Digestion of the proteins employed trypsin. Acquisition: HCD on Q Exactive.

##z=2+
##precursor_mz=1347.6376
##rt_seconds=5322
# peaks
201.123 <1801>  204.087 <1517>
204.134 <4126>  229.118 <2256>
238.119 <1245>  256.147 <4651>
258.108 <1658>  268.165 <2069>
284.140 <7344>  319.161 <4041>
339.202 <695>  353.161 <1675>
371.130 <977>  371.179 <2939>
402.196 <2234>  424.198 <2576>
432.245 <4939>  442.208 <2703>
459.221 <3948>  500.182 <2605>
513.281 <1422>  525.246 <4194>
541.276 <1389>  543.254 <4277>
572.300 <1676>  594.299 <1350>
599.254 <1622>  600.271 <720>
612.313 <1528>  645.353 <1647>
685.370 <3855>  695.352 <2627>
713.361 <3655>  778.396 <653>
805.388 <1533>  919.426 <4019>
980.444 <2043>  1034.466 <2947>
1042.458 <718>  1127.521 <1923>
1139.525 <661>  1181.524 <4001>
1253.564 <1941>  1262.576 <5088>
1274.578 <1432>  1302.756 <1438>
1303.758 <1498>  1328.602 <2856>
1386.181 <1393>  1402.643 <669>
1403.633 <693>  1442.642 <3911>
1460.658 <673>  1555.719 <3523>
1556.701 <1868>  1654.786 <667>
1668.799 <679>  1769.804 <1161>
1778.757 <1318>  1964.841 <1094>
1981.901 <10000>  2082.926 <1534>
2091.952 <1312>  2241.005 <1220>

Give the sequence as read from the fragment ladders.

The 2+ precursor at m/z 1347.6376 corresponds to a neutral mass of 2693.261 Da.

y series | from C-terminus | start H2O + H+ (19.018):
y2 204.134: +185.116 = a gap, perhaps G + K
y3 319.161: +115.027 = D
y4 432.245: +113.084 = L/I
y6 645.353: +213.108 = a gap, perhaps G + R, or N + V
y7 805.388: +160.035 = C(+57.02)
y8 919.426: +114.038 = N
y9 1034.466: +115.040 = D
y10 1181.524: +147.058 = F
y11 1328.602: +147.078 = F
y12 1442.642: +114.040 = N
y13 1555.719: +113.077 = L/I
y14 1654.786: +99.067 = V
y15 1769.804: +115.018 = D
y17 1981.901: +212.097 = a gap, perhaps D + P
y 2241.005: +259.104 = a gap, perhaps C(+57.02) + V, or M + Q
What is left from the last y ion to MH+: 453.26 = residues not identified by this step

b series, read from the N-terminus, starting from a proton (1.007):
b 268.165: +267.158 = residues not identified by this step
b 541.276: +273.111 = a gap, perhaps C(+57.02) + L/I, or S + W
b 612.313: +71.037 = A
b 713.361: +101.048 = T

b 268.165 plus y 2241.005 differs from the neutral mass plus two protons by 186.11 = W
b 541.276 plus y 2241.005 differs from the neutral mass plus two protons by 87.01 = S

Reading, N- to C-terminus: (267.158 Da)WSAT(212.097 Da)DVLNFFDNC(+57.02)(213.108 Da)LD(185.116 Da) (unresolved stretches are given as masses). Each L may be isoleucine.

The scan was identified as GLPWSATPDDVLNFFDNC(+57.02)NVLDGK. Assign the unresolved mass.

267.158 Da is GLP, whose residues add up to 267.158.
212.097 Da is PD, whose residues add up to 212.080.
213.108 Da is NV, whose residues add up to 213.111.
185.116 Da is GK, whose residues add up to 185.116.
The peptide's calculated mass is 2693.243 Da.

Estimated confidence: strong, 90%
Assigned peaks:
* 201.123 = int. LD-CO
* 204.134 = y2
* 229.118 = int. LD
* 268.165 = b3
* 284.140 = int. PW
* 319.161 = y3
* 432.245 = y4
* 442.208 = int. PWSA
* 513.281 = a5
* 541.276 = b5
* 543.254 = int. PWSAT
* 594.299 = b6-H2O
* 612.313 = b6
* 645.353 = y6
* 685.370 = a7
* 695.352 = b7-H2O
* 713.361 = b7
* 805.388 = y7
* 919.426 = y8
* 1034.466 = y9
* 1181.524 = y10
* 1253.564 = y22-H2O++
* 1262.576 = y22++
* 1328.602 = y11
* 1442.642 = y12
* 1555.719 = y13
* 1654.786 = y14
* 1769.804 = y15
* 1981.901 = y17
* 2082.926 = y18
* 2241.005 = y20